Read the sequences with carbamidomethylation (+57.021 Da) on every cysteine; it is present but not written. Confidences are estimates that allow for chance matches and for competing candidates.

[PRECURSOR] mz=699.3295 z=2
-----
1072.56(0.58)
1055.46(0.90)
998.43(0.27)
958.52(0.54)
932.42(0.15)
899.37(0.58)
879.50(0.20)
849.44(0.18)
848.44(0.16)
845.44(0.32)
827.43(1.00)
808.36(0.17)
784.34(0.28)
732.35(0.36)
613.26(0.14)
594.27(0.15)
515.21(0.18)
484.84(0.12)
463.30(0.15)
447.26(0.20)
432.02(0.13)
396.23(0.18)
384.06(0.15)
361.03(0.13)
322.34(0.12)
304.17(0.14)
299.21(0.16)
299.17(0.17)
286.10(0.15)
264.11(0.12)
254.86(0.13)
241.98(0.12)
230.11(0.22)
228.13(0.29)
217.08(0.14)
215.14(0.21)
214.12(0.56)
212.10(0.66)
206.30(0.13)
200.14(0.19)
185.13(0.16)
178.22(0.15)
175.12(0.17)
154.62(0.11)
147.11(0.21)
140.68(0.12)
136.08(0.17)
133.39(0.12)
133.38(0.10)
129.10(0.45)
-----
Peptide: ASALGVDW[Trp->Kynurenin]TCSAR, strong
Modifications: oxidation to kynurenine on W8; Calculated monoisotopic mass: 1396.6405 Da; Mass error: +2.8 ppm; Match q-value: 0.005; Protein: Uroporphyrinogen decarboxylase (hemE, A5FLE7); Taxon: Flavobacterium johnsoniae; Measured neutral mass: 1396.644 Da; Order not fixed by the main ion series: A1-A3, T9-A12
Fragment ions:
y1: 175.12
b3-H2O: 212.10
b3: 230.11
y5: 594.27
y6: 784.34
y7: 899.37
y8: 998.43
y9: 1055.46

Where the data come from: The sample under study is from Flavobacterium johnsoniae UW101. The proteins were cleaved with trypsin. Acquisition was done on Orbitrap Fusion Lumos.